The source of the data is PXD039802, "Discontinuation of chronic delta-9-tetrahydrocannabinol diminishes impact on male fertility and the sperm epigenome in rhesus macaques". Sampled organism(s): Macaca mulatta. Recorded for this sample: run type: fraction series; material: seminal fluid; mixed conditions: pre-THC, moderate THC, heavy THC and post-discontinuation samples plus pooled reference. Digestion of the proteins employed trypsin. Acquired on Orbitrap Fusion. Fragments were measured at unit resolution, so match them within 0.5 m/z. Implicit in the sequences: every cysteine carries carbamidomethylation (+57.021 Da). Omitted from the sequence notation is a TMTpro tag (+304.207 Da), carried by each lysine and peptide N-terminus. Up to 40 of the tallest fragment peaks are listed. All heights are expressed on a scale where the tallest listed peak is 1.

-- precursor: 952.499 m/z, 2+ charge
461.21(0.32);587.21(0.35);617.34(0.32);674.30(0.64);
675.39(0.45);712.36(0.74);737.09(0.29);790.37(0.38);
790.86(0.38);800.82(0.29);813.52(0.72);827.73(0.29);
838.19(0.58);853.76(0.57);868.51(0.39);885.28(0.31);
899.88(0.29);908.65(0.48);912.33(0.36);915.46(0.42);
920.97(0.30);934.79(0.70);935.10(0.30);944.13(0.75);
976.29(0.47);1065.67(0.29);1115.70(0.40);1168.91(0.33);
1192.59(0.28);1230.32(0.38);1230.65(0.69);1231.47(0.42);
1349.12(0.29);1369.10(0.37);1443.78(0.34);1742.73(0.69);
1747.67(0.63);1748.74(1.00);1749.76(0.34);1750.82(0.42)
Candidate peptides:
#1 GVNVCQETCTK (confidence 90%)
Modifications: only the fixed ones
Molecular formula: C66[13C]14H136N18[15N]4O26S2
Theoretical neutral mass: 1902.9789 Da
Explained intensity: 23%
Backbone bonds with an ion: 4 of 10
Observed mass: 1902.983 Da
Order not fixed by the main ion series: G1-V2, N3-V4, C5-E7, C9-K11
Marked peaks:
461.21(0.32) [b2];587.21(0.35) [unknown];617.34(0.32) [unknown];674.30(0.64) [b4];
675.39(0.45) [unknown];712.36(0.74) [y3];737.09(0.29) [unknown];790.37(0.38) [unknown];
790.86(0.38) [unknown];800.82(0.29) [unknown];813.52(0.72) [y4];827.73(0.29) [unknown];
838.19(0.58) [unknown];853.76(0.57) [unknown];868.51(0.39) [unknown];885.28(0.31) [unknown];
899.88(0.29) [unknown];908.65(0.48) [unknown];912.33(0.36) [unknown];915.46(0.42) [unknown];
920.97(0.30) [unknown];934.79(0.70) [unknown];935.10(0.30) [unknown];944.13(0.75) [unknown];
976.29(0.47) [unknown];1065.67(0.29) [unknown];1115.70(0.40) [unknown];1168.91(0.33) [unknown];
1192.59(0.28) [b8];1230.32(0.38) [unknown];1230.65(0.69) [y7];1231.47(0.42) [y7 isotope];
1349.12(0.29) [unknown];1369.10(0.37) [unknown];1443.78(0.34) [y9];1742.73(0.69) [unknown];
1747.67(0.63) [unknown];1748.74(1.00) [unknown];1749.76(0.34) [unknown];1750.82(0.42) [unknown]